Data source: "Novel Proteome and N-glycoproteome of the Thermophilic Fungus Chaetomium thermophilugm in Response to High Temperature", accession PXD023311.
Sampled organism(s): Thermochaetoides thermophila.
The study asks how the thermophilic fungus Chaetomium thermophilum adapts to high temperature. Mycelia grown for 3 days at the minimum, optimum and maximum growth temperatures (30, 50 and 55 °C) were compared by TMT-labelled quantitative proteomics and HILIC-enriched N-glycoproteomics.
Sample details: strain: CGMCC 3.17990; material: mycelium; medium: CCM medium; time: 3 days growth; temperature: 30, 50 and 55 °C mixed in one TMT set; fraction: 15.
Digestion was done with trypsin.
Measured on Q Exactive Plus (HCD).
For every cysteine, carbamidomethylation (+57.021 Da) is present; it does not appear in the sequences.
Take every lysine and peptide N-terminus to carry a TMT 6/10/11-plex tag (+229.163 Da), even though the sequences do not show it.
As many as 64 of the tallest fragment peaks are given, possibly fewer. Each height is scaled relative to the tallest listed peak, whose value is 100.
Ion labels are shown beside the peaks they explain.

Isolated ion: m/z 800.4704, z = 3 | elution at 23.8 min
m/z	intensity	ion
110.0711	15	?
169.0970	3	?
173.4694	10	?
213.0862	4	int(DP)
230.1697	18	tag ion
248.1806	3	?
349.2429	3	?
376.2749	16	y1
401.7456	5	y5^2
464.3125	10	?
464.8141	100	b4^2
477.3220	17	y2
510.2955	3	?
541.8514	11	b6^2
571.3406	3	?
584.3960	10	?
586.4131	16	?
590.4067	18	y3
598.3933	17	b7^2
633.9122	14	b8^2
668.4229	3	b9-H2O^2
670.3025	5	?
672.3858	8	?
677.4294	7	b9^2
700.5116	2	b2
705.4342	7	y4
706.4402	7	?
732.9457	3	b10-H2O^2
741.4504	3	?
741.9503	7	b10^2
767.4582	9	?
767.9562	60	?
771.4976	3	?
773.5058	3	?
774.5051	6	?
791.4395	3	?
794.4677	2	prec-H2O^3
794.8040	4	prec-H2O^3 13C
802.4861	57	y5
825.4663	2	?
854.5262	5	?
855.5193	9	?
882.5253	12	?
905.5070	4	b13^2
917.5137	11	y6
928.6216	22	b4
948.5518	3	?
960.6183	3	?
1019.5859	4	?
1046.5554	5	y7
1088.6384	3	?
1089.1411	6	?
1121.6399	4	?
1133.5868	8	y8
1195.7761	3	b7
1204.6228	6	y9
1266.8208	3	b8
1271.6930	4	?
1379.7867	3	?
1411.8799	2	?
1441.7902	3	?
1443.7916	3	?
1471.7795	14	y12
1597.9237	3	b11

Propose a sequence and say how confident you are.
{"IKLDPGLASEDPDITK": "confident"}